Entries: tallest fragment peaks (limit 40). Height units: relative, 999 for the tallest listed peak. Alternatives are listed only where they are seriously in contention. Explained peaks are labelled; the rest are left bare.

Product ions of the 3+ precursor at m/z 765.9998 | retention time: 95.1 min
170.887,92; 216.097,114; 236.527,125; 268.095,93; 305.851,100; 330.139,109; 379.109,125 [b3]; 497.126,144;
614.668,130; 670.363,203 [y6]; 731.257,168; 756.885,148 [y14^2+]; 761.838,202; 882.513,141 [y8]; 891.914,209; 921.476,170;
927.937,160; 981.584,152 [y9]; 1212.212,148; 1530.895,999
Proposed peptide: MSC[+57.0215]MNC[+57.0215]SDDDVVVLISHTGR
Chance of being right: 90%
Modified residues: carbamidomethylation on C3 and carbamidomethylation on C6; Elemental formula: C90H150N28O34S4; Theoretical neutral mass: 2294.9752 Da; Precursor error: +1.0 ppm; Intensity explained: 21%; Bonds covered: 5 of 19; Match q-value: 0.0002

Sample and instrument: Taxonomy: Salmonella enterica subsp. enterica serovar Typhimurium str. 14028S. Sample conditions: strain: 14028s (NCTC 12023); genotype: wild type; material: whole cell lysate; treatment: growth temperature 20 °C; medium: LB medium. The peptides come from proteins digested with trypsin. Acquired on Q Exactive.